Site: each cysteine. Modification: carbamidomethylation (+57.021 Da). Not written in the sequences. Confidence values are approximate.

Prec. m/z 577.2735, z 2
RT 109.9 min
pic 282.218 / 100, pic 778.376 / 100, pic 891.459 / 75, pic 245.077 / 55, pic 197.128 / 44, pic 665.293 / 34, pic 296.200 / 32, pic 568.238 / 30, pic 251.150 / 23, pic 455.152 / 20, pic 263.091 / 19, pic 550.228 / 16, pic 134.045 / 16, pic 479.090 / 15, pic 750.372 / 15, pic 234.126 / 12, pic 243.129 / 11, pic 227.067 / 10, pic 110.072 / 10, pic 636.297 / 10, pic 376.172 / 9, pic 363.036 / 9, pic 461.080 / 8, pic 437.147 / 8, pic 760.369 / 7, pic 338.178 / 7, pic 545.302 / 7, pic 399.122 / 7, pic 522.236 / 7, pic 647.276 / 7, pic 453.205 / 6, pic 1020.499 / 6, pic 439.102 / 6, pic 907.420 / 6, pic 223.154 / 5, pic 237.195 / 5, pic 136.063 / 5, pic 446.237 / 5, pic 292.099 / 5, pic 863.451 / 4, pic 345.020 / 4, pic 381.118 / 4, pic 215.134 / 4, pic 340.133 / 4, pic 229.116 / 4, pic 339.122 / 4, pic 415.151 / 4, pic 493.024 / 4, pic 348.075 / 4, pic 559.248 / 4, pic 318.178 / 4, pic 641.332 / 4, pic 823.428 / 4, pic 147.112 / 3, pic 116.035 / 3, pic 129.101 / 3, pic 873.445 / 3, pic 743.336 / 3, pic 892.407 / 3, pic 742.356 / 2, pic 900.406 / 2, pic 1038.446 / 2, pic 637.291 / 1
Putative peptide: LHSDDPIIED 0.99
PTMs: none | Chemical formula: C49H76N12O20 | Theoretical neutral mass: 1152.5299 Da | Precursor mass error: +2.2 ppm | Bond coverage: 8 of 9 | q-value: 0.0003 | Neutral mass: 1152.532 Da | Peptide ends: one end was not made by the enzyme | Order taken from the database: L1-H2
Peak labels:
  110.072 Imm-H
  116.035 y1-H2O
  134.045 y1
  223.154 a2
  245.077 y2-H2O
  251.150 b2
  263.091 y2
  338.178 b3
  376.172 y3
  446.237 b8++
  453.205 b4
  455.152 int HSDD
  550.228 b5-H2O
  568.238 b5
  637.291 a6
  647.276 b6-H2O
  665.293 b6
  760.369 b7-H2O
  778.376 b7
  873.445 b8-H2O
  891.459 b8
  1020.499 b9

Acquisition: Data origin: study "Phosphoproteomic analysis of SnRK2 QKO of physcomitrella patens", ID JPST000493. Conditions of this sample: organism: Physcomitrella patens. Protein cleavage by trypsin. Instrument for these spectra: TripleTOF 5600.